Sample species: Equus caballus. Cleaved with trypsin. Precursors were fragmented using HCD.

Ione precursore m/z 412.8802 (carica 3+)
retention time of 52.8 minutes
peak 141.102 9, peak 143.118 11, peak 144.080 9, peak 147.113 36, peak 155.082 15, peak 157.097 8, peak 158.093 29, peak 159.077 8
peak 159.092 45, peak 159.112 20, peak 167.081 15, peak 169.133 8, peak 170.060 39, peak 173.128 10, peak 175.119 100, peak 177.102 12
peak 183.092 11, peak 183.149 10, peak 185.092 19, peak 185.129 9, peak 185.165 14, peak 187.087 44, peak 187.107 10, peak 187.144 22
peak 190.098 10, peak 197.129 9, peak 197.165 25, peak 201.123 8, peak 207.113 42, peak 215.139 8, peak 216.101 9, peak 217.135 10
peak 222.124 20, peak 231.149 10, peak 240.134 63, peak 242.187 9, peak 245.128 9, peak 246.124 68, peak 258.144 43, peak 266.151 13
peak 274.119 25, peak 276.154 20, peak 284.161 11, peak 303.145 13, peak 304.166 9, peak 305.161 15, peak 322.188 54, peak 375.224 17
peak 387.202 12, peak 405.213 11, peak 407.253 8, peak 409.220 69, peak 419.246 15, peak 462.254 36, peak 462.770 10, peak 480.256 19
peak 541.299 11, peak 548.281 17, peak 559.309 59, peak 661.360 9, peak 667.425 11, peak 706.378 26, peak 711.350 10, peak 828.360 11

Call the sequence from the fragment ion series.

The precursor at m/z 412.8802 with charge 3+ has a neutral mass of 1235.619 Da.

y ladder, read from the C-terminal end, beginning with water plus a proton (19.018):
y1 147.113: +128.095 = K
y2 276.154: +129.041 = E
y3 375.224: +99.070 = V
y4 462.254: +87.030 = S
y5 559.309: +97.055 = P
y6 706.378: +147.069 = F
Subtract the last y ion from the whole peptide (MH+): 530.25 = an unassigned stretch

Result: <530.25>FPSVEK, incomplete where a mass is shown.

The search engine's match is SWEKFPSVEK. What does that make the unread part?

530.25 = SWEK (calculated 530.249)
Whole peptide: calculated 1235.619 Da, measured 1235.619.

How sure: 0.99
Assigned peaks: 147.113 = y1; 276.154 = y2; 375.224 = y3; 462.254 = y4; 559.309 = y5; 706.378 = y6; 274.119 = b2; 258.144 = y2-H2O; 541.299 = y5-H2O; 246.124 = a2; 266.151 = internal PSV-H2O; 284.161 = internal PSV; 387.202 = internal EKF-H2O; 405.213 = internal EKF; 159.092 = imm(W)